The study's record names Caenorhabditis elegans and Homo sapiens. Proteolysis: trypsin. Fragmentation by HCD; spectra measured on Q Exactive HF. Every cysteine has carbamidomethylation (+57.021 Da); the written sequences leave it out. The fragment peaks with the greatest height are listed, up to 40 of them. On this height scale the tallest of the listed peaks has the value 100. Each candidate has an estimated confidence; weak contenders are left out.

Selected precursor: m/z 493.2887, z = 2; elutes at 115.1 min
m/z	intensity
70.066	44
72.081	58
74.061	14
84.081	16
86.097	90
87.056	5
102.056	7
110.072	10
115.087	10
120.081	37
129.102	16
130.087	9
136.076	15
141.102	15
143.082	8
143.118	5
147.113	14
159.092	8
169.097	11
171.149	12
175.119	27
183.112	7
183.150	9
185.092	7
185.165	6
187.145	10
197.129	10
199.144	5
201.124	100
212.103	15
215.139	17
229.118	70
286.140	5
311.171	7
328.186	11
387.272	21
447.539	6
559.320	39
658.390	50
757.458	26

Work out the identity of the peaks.
175.119  y1
387.272  y3
559.320  y5
658.390  y6
757.458  y7
229.118  b2
328.186  b3
201.124  a2
171.149  internal-VV-CO
199.144  internal-VV
286.140  internal-GDL
72.081  immonium V
86.097  immonium L/I

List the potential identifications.
DLVVGDLVR (firm)

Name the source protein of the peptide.
Sodium/potassium-transporting ATPase subunit alpha (catp-4, G5EFV6, Caenorhabditis elegans), residues 168 to 176.